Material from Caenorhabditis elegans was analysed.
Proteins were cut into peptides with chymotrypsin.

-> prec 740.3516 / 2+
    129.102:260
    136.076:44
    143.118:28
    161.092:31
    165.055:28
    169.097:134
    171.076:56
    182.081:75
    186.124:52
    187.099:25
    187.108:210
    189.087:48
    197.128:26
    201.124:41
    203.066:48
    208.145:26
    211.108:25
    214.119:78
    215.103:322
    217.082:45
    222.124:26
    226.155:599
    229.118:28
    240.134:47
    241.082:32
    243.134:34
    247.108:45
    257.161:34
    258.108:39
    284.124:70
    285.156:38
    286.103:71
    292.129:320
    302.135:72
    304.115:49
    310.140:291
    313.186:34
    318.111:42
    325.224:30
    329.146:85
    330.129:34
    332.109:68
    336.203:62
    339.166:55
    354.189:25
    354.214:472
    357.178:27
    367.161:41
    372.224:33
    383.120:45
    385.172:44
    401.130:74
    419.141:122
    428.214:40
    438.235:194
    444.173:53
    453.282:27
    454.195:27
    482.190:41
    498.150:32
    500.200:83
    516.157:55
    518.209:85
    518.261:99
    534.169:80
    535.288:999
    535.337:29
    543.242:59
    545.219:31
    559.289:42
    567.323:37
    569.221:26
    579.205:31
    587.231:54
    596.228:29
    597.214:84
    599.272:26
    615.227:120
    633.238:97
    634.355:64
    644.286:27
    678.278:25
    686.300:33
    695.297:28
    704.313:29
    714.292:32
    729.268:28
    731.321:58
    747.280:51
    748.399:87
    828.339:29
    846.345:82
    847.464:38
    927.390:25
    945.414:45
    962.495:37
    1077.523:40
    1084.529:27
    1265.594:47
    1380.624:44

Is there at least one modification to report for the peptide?
No, none.

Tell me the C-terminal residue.
Y, tyrosine.

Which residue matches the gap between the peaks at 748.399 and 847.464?
The peaks are 99.065 apart, matching valine (V) with residue mass 99.068.

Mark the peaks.
  136.076 imm Y
  161.092 int(ST-CO)
  171.076 int(ST-H2O)
  182.081 y1
  186.124 int(VN-CO)
  187.108 a2
  189.087 int(ST)
  197.128 int(VP)
  203.066 int(DS)
  214.119 int(VN)
  215.103 b2
  217.082 int(TD)
  226.155 int(PK)
  257.161 int(KQ)
  284.124 b3-H2O
  286.103 int(DST-H2O)
  292.129 y2-H2O
  302.135 b3
  304.115 int(DST)
  310.140 y2
  313.186 int(VNV)
  325.224 int(VPK)
  329.146 int(DVN)
  330.129 int(DDV)
  332.109 int(TDD)
  354.214 int(PKQ)
  385.172 b4-H2O
  419.141 int(DSTD)
  428.214 int(DVNV)
  438.235 y3
  444.173 int(DDVN)
  453.282 int(VPKQ)
  500.200 b5-H2O
  518.209 b5
  518.261 y4-NH3
  535.288 y4
  615.227 b6-H2O
  633.238 b6
  634.355 y5
  714.292 b7-H2O
  748.399 y6
  828.339 b8-H2O
  846.345 b8
  847.464 y7
  945.414 b9
  962.495 y8
  1077.523 y9
  1265.594 y11
  1380.624 y12

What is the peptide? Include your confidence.
VDSTDDVNVPKQY
Confidence: near certain
Lower-ranked matches: none found

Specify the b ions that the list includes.
b2, b3, b5, b6, b8 and b9.